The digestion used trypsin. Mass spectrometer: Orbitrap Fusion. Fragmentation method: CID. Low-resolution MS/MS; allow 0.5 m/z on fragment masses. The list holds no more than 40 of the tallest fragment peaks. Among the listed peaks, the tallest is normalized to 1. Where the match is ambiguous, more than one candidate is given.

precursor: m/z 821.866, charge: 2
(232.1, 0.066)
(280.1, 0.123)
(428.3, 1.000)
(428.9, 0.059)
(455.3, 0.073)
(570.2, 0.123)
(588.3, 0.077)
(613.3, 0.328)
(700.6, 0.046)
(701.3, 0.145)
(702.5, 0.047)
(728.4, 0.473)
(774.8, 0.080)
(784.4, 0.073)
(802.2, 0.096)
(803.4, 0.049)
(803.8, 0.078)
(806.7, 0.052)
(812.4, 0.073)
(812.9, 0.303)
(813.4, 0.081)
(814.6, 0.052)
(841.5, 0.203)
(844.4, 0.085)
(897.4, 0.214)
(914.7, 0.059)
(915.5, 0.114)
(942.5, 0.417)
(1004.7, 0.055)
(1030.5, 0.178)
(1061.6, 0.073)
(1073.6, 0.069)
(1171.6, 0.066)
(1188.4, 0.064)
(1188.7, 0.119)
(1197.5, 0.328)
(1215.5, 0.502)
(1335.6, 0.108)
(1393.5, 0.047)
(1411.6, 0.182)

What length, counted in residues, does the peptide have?
Length: 14 residues.

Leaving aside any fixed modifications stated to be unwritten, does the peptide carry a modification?
Yes. Modification list: carbamidomethylation on C1.

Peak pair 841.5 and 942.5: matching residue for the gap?
The gap is 101.0, which matches threonine (T), residue mass 101.0.

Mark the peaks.
232.1	y2
428.3	y4
613.3	y6
728.4	y7
841.5	y8
942.5	y9
1073.6	y10
1188.7	y11
1335.6	y12
455.3	b3
570.2	b4
701.3	b5
802.2	b6
915.5	b7
1030.5	b8
1215.5	b10
1411.6	b12
1171.6	y11-NH3
784.4	b6-H2O
897.4	b7-H2O
1197.5	b10-H2O
1393.5	b12-H2O
280.1	a2
812.9	precursor-H2O++
702.5	b5 13C
803.4	b6 13C

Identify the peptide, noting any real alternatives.
C[Carbamidomethyl]FFDMTIDGQPVGR
Reliability: 0.99

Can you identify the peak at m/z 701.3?
What appears at m/z 701.3 is b5, namely the first 5 residues (CFFDM), charge 1+.

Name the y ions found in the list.
y2, y4, y6, y7, y8, y9, y10, y11 and y12.